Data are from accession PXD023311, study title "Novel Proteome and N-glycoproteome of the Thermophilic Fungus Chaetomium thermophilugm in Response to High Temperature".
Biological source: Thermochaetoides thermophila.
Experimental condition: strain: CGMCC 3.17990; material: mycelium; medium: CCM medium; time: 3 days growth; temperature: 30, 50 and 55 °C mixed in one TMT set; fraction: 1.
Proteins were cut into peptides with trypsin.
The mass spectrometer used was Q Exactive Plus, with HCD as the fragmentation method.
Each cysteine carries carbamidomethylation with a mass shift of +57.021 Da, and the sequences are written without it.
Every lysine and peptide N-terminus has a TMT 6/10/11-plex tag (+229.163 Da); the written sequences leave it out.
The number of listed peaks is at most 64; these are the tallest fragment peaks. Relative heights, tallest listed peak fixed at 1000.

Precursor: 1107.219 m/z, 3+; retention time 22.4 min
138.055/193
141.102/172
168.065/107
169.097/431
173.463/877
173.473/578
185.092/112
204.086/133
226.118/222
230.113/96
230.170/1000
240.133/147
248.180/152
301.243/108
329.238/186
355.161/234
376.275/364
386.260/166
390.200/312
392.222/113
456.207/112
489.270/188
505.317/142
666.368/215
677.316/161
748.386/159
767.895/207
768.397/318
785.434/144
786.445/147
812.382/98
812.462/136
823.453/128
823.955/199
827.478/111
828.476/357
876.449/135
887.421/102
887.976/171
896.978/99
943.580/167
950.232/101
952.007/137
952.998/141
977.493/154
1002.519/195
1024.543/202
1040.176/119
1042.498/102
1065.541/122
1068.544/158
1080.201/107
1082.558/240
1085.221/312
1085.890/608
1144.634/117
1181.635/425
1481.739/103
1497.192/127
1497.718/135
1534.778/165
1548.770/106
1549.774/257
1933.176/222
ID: CVPKPGSSLSSSEQTCLTQ[Deamidated]CM[Oxidation]EK as its M+1 isotope (85%)
Calculated mass: 3317.6220 Da
Intensity explained: 24%
Backbone bonds with an ion: 10 of 22
From protein: Mitochondrial import inner membrane translocase subunit (CTHT_0023740, G0S516)
Location: 38-60
Protein's organism: Chaetomium thermophilum
Observed mass: 3318.635 Da (M+1 peak)
Peak annotations: y1 (376.275); y2 (505.317); y4 (812.382); b1 (390.200); b2 (489.270); b4 (943.580); b12++ (823.453); b13++ (887.976); b14++ (952.007); b15++ (1002.519); y4-CH4SO (748.386); whole tag (230.170); b12++ 13C (823.955)